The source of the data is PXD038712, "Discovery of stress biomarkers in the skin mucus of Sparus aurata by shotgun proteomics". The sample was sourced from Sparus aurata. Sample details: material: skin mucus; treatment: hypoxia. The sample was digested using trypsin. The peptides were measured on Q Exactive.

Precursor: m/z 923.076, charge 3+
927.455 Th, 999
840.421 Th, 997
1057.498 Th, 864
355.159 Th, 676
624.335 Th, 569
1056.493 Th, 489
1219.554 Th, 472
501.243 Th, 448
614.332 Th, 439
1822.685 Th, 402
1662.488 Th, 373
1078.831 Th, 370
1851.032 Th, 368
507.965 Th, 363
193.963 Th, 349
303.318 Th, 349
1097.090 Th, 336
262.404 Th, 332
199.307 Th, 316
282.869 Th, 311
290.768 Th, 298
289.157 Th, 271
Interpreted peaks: 501.243 = y3; 614.332 = y4; 840.421 = y6; 927.455 = y7; 1056.493 = y8; 1219.554 = y9; 624.335 = b6; 355.159 = int PEQ
Rank 1: VAPEQVC[+57.0215]FSEEASNYESPEIYYR [90%]
PTMs: carbamidomethylation on C7
Formula: C122H175N29O43S
Monoisotopic mass: 2766.2119 Da
Share of listed intensity explained: 49%
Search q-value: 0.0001
Measured neutral mass: 2766.206 Da
Residues whose order the peaks leave open: V1-V6, C7-N14, P18-E19, Y21-R23